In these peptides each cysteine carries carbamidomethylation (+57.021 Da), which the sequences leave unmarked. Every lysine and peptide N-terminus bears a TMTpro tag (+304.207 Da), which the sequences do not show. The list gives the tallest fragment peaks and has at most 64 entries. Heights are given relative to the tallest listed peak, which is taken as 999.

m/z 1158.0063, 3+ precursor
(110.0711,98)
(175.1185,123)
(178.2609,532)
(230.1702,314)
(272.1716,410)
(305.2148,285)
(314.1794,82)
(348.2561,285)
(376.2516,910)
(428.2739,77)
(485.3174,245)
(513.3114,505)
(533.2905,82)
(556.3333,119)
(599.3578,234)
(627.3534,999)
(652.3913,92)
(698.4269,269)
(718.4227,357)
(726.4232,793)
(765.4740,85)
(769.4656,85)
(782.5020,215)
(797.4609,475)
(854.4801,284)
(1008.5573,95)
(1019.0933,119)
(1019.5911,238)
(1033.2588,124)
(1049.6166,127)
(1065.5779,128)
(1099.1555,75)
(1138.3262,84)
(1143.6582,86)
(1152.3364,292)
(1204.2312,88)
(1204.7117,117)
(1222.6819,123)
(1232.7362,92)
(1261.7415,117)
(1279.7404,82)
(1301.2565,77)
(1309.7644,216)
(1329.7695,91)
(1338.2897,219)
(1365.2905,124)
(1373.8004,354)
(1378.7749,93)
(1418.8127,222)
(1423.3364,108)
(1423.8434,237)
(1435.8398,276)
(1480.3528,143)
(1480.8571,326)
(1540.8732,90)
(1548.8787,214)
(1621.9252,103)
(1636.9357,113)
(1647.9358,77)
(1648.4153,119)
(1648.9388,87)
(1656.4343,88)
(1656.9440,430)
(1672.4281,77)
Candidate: AHNVAGPGGPIVTKEPVTVQEILQRPR 0.99
Modified residues: only the fixed ones | Formula: C142[13C]14H261N41[15N]4O43 | Calculated mass: 3470.9971 Da | Precursor error: -0.0 ppm | Source protein: Myosin-binding protein C, cardiac-type (Mybpc3, O70468) | Location: 942-968 | Species: Mus musculus
Marked peaks:
(110.0711,98) "immonium H"
(175.1185,123) "y1"
(178.2609,532) "?"
(230.1702,314) "?"
(272.1716,410) "y2"
(305.2148,285) "tag ion"
(314.1794,82) "b3 2+"
(348.2561,285) "a1"
(376.2516,910) "b1"
(428.2739,77) "y3"
(485.3174,245) "a2"
(513.3114,505) "b2"
(533.2905,82) "b9 2+"
(556.3333,119) "y4"
(599.3578,234) "a3"
(627.3534,999) "b3"
(652.3913,92) "y5-NH3"
(698.4269,269) "a4"
(718.4227,357) "y12 2+"
(726.4232,793) "b4"
(765.4740,85) "y6-NH3"
(769.4656,85) "a5"
(782.5020,215) "y6"
(797.4609,475) "b5"
(854.4801,284) "b6"
(1008.5573,95) "b8"
(1019.0933,119) "b15 2+"
(1019.5911,238) "b15 2+ isotope"
(1033.2588,124) "?"
(1049.6166,127) "y15 2+"
(1065.5779,128) "b9"
(1099.1555,75) "y16 2+"
(1138.3262,84) "?"
(1143.6582,86) "?"
(1152.3364,292) "prec-NH3 3+"
(1204.2312,88) "y18 2+"
(1204.7117,117) "?"
(1222.6819,123) "y10-NH3"
(1232.7362,92) "y19 2+"
(1261.7415,117) "?"
(1279.7404,82) "?"
(1301.2565,77) "y21-NH3 2+"
(1309.7644,216) "y21 2+"
(1329.7695,91) "y22-NH3 2+"
(1338.2897,219) "y22 2+"
(1365.2905,124) "y23-NH3 2+"
(1373.8004,354) "y23 2+"
(1378.7749,93) "?"
(1418.8127,222) "y12-NH3"
(1423.3364,108) "y24 2+"
(1423.8434,237) "y24 2+ isotope"
(1435.8398,276) "y12"
(1480.3528,143) "y25 2+"
(1480.8571,326) "y25 2+ isotope"
(1540.8732,90) "?"
(1548.8787,214) "y26 2+"
(1621.9252,103) "?"
(1636.9357,113) "?"
(1647.9358,77) "?"
(1648.4153,119) "?"
(1648.9388,87) "?"
(1656.4343,88) "?"
(1656.9440,430) "?"
(1672.4281,77) "?"

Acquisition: This sample is of Mus musculus origin. Sample conditions: material: heart. Proteins were digested with trypsin. Fragment spectra were generated by HCD and measured on Orbitrap Fusion Lumos.